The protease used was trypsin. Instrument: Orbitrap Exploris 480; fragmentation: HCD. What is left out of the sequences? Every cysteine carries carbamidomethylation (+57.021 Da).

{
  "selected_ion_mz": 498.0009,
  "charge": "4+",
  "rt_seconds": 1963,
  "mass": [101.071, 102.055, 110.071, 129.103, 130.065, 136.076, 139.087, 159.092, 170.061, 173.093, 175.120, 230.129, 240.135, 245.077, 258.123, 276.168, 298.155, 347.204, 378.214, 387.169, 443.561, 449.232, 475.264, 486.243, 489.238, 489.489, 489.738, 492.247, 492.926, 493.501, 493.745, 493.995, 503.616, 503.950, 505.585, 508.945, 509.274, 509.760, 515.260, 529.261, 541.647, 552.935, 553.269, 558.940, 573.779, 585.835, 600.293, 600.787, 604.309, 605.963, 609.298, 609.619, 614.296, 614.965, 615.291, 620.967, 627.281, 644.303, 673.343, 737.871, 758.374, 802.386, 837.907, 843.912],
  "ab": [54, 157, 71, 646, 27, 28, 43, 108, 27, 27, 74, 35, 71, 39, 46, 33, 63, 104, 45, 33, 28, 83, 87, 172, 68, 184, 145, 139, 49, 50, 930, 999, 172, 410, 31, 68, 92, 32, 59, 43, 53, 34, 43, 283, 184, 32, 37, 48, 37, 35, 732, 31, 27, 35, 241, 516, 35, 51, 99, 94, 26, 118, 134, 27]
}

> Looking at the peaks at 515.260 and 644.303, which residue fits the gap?
Delta = 129.043; match: glutamate (E) (residue mass 129.043).

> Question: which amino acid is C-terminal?
Arginine, R.

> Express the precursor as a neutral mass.
The value is 1987.974 Da, the product of (m/z − 1.00728) and 4.

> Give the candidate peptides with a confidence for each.
KWAEEKAEREQEQATR
Confidence in the match: confident

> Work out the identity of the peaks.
{"Imm-Q": 101.07, "Imm-E": 102.06, "Imm-W": 159.09, "internal AT": 173.09, "y1": 175.12, "internal WA-CO": 230.13, "internal WA": 258.12, "y2": 276.17, "b2-NH3": 298.16, "y3": 347.20, "internal WAE": 387.17, "y11+++": 449.23, "y4": 475.26, "y12+++": 492.25, "p-H2O++++": 493.50, "p-NH3++++": 493.75, "p-NH3++++ isotope": 494.00, "b12+++": 505.59, "b4": 515.26, "y14+++": 558.94, "y9++": 573.78, "y10-H2O++": 600.29, "y10-NH3++": 600.79, "y5": 604.31, "y10++": 609.30, "y15+++": 620.97, "b5-NH3": 627.28, "b5": 644.30, "y11++": 673.34, "y12++": 737.87, "y13++": 802.39, "y14++": 837.91}

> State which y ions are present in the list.
y1, y2, y3, y4, y5, y9, y10, y11, y12, y13, y14 and y15.